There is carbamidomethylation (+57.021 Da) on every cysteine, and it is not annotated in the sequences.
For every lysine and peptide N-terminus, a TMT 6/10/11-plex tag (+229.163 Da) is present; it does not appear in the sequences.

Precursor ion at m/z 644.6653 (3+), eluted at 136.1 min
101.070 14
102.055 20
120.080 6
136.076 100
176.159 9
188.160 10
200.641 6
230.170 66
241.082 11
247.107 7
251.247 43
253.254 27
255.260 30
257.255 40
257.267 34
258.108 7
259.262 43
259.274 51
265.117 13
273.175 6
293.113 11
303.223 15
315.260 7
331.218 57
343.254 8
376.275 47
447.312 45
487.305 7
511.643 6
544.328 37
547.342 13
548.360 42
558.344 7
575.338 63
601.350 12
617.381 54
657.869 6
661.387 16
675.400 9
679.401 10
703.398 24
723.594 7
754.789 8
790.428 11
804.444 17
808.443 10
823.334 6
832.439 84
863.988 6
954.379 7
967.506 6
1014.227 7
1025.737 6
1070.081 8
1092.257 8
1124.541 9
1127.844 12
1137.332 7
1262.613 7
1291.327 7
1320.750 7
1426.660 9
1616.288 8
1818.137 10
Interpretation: TPFQEYEEMTAK
Confidence in the match: firm
Mods: only the fixed ones
Molecular formula: C81[13C]8H136N16[15N]2O27S
Theoretical neutral mass: 1930.9752 Da
Error: -0.6 ppm
Matched intensity: 54%
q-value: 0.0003
Measured neutral mass: 1930.974 Da
Order taken from the database: P2-F3, Y6-E7
Annotated peaks:
136.076  Y immonium
832.439  b5
230.170  cleaved tag
575.338  b3
331.218  b1
376.275  y1
447.312  y2
548.360  y3
703.398  b4
102.055  E immonium
804.444  a5
661.387  y4-H2O
303.223  a1
101.070  Q immonium
265.117  internal EY-CO
547.342  a3
293.113  internal EY
790.428  y5-H2O
679.401  y4
808.443  y5
675.400  a4
1124.541  b7
258.108  internal QE
120.080  F immonium

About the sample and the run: The sample originates from Mytilus galloprovincialis. Digest: trypsin. What were the spectra measured on? LTQ Orbitrap Elite.